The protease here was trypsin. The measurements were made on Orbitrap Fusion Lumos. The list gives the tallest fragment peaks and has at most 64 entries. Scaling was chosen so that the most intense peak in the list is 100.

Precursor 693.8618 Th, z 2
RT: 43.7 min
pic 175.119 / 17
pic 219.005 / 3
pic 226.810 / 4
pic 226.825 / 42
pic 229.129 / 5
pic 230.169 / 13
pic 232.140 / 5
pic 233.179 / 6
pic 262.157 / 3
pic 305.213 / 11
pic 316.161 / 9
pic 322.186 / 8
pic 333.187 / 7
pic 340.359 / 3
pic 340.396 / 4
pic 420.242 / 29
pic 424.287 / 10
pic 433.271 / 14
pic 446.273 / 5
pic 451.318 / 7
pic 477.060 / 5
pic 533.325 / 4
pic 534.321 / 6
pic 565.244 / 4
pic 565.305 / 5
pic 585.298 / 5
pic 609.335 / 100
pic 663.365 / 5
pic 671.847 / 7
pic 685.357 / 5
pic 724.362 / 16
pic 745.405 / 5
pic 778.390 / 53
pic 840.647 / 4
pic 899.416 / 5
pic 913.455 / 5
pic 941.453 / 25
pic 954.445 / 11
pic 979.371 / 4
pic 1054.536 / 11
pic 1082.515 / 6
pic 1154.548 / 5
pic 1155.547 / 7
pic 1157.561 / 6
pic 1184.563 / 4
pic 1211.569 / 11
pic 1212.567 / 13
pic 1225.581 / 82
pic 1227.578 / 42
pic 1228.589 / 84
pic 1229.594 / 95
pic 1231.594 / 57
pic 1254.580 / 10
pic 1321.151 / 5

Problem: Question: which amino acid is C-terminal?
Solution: R, that is, arginine.

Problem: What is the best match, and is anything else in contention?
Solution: [TMTpro]-QTEDYITGR
Probability correct: 99%
Runners-up: n/a

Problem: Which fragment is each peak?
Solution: 609.335: y5+; 778.390: b4+; 941.453: b5+; 175.119: y1+; 724.362: y6+; 433.271: b1+; 1054.536: b6+; 305.213: tag ion; 954.445: y8+; 316.161: y3-NH3+; 333.187: y3+; 534.321: b2+; 663.365: b3+; 232.140: y2+; 913.455: a5+; 446.273: y4+

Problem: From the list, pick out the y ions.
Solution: y1, y2, y3, y4, y5, y6 and y8.

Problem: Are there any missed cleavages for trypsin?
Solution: Zero.